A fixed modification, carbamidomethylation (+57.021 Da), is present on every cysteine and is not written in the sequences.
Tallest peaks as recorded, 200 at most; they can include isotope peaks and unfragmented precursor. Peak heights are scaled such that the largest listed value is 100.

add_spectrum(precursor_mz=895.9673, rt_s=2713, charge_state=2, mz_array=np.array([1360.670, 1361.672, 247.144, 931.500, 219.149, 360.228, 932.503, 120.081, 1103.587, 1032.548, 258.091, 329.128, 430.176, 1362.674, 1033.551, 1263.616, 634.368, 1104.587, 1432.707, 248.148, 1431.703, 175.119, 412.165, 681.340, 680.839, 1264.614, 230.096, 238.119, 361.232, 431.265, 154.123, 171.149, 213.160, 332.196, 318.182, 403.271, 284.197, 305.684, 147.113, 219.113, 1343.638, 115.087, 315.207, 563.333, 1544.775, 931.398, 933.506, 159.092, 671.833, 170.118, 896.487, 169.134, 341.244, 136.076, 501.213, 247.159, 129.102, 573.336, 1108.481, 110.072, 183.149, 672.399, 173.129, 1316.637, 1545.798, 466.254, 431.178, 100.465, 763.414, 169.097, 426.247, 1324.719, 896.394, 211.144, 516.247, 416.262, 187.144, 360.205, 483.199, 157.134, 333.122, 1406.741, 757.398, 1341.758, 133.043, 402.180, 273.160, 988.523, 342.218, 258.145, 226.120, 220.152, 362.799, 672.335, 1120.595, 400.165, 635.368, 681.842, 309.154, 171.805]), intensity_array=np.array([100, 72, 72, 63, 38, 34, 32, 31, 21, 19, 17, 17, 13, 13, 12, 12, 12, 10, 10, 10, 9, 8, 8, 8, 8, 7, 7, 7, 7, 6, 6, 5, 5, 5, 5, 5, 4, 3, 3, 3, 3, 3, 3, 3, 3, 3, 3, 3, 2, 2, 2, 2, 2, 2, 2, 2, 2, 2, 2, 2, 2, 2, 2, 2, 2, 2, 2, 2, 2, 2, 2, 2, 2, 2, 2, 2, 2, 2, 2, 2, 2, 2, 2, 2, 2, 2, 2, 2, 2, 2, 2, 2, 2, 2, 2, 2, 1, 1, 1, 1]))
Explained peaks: y1 (175.119); y3 (416.262); y4 (563.333); y5 (634.368); y6 (763.414); y8 (931.500); y8++ (466.254); y9 (1032.548); y10 (1103.587); y11 (1263.616); y12 (1360.670); y12++ (680.839); y13 (1431.703); b2 (247.144); b3 (360.228); b4 (431.265); y12-NH3 (1343.638); y12-H2O++ (671.833); b3-H2O (342.218); a2 (219.149); a4 (403.271); int AP (169.097); int VL (213.160); int AF (219.113); int PC-CO (230.096); int PC (258.091); int VLA (284.197); int APC (329.128); int AFI (332.196); int CAT (333.122); int APCA (400.165); int PCAT (430.176); int PAEAF (516.247); immonium F (120.081); immonium C(cam) (133.043); a2 isotope (220.152); b2 isotope (248.148); b3 isotope (361.232); int PCAT isotope (431.178); y5 isotope (635.368); y12-H2O++ isotope (672.335); y12++ isotope (681.340); y12++ 2nd isotope (681.842); y8 isotope (932.503); y8 2nd isotope (933.506); y9 isotope (1033.551); y10 isotope (1104.587); y11 isotope (1264.614); y12 isotope (1361.672); y12 2nd isotope (1362.674); y13 isotope (1432.707)
Candidate: FVLAPCATPAEAFIQR [0.99]
Calculated mass: 1789.9185 Da
Mass error: +0.8 ppm
Bond coverage: 12 of 15
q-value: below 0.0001
Measured neutral mass: 1789.920 Da

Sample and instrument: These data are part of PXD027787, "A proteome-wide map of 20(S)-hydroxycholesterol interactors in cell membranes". This one is from Mus musculus. Sample details: strain: NIH3T3; material: cell lysate; extract: biotinylated 20(S)-hydroxycholesterol probe pulldown. Protein cleavage by trypsin. Acquired with HCD fragmentation.